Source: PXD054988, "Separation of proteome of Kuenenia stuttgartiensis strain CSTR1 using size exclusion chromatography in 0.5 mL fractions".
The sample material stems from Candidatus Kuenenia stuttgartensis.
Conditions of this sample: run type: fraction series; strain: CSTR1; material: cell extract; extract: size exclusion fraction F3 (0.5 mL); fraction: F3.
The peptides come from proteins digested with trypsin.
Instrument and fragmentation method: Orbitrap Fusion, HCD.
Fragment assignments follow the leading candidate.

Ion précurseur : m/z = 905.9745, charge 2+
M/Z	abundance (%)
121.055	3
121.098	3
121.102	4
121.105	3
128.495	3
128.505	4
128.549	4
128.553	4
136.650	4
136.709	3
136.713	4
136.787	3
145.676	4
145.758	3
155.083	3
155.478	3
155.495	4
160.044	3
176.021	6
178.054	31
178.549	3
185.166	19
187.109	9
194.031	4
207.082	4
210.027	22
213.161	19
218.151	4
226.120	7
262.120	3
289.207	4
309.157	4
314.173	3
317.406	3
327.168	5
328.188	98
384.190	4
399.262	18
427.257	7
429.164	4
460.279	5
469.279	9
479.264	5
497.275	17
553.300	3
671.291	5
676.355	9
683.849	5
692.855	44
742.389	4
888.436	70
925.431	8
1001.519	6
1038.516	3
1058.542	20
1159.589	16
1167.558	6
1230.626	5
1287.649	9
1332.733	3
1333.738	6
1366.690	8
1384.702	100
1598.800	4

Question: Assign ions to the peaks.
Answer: 155.083 is internal PG; 185.166 is a2; 213.161 is b2; 218.151 is y2; 226.120 is internal PGA; 314.173 is internal IEA; 327.168 is internal PGAT; 328.188 is b3; 384.190 is internal PGATG; 399.262 is a4; 427.257 is b4; 429.164 is internal PDTD; 460.279 is y4; 497.275 is internal PGATGL; 671.291 is internal PDTDIE; 676.355 is y6; 683.849 is y14-H2O 2+; 692.855 is y14 2+; 742.389 is y15 2+; 888.436 is y8; 1001.519 is y9; 1058.542 is y10; 1159.589 is y11; 1230.626 is y12; 1287.649 is y13; 1366.690 is y14-H2O; 1384.702 is y14; 1598.800 is y16

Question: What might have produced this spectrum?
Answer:
  VIDVPGATGLPDTDIEAK	confident

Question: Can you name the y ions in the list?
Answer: y2, y4, y6, y8, y9, y10, y11, y12, y13, y14, y15 and y16.